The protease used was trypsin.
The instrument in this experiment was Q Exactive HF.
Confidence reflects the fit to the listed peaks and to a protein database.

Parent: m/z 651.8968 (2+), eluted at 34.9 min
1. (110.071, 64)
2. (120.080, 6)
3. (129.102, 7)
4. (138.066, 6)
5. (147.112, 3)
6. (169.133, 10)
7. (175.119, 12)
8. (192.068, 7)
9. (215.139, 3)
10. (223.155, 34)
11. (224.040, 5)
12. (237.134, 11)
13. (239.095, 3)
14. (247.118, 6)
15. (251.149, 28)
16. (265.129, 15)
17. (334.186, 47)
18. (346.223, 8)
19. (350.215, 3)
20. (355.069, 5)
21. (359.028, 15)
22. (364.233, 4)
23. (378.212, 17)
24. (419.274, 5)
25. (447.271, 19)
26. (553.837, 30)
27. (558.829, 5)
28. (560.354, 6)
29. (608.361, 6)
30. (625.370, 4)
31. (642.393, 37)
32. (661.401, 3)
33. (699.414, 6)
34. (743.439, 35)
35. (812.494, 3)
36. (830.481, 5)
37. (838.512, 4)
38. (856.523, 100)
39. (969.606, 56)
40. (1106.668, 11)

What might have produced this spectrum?
PVHILTPIASVR
Estimated confidence: high, 99%

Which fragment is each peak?
| m/z | ion |
|---|---|
| 175.12 | y1 +R |
| 642.39 | y6 |
| 743.44 | y7 +T |
| 856.52 | y8 +L |
| 969.61 | y9 +I |
| 1106.67 | y10 +H |
| 553.84 | y10^2 |
| 334.19 | b3 +PVH |
| 447.27 | b4 +I |
| 560.35 | b5 +L |
| 661.40 | b6 +T |
| 625.37 | y6-NH3 |
| 838.51 | y8-H2O |
| 169.13 | a2 |
| 419.27 | a4 |
| 215.14 | internal-LT |
| 223.16 | internal-HI-CO |
| 237.13 | internal-VH |
| 251.15 | internal-HI |
| 350.22 | internal-VHI |
| 364.23 | internal-HIL |
| 110.07 | imm H |

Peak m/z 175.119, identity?
The ion observed at m/z 175.119 is y1. It represents the last residue (R), charge 1+.